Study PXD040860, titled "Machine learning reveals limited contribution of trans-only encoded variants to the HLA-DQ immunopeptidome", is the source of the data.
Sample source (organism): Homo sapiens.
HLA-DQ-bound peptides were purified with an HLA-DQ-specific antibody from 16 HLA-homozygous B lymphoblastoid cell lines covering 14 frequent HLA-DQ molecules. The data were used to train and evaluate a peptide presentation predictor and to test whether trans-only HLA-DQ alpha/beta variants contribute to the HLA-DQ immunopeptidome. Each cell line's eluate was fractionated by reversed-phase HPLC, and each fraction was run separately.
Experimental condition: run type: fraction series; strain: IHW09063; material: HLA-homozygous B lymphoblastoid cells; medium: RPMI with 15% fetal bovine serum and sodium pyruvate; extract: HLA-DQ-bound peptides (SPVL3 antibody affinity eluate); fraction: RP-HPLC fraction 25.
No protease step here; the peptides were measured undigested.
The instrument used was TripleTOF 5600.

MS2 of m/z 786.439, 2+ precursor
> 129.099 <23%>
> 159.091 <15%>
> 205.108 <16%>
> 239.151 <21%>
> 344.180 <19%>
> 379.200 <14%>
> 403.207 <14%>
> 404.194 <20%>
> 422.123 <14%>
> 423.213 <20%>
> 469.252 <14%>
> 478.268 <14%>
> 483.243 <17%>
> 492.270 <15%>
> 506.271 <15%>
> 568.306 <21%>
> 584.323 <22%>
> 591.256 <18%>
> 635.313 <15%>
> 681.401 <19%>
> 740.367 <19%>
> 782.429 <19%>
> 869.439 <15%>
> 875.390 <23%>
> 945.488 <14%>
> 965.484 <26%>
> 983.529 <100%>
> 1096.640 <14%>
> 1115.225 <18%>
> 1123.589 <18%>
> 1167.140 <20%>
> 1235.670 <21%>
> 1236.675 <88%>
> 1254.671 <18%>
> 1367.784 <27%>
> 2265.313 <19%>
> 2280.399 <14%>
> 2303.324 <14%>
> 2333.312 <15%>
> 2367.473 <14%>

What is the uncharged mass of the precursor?
1570.863 Da, obtained as 2 × (m/z − 1.00728).

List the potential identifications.
LPVGSNLTSNLASLVS
Match probability: 0.99
Alternative assignments: -

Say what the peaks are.
568.306 b6
681.401 b7 +L
782.429 b8 +T
869.439 b9 +S
983.529 b10 +N
1096.640 b11 +L
1254.671 b13 +AS
1367.784 b14 +L
965.484 b10-H2O
1236.675 b13-H2O

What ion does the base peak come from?
Ion b10 is the peak at m/z 983.529: the first 10 residues (LPVGSNLTSN), charge 1+.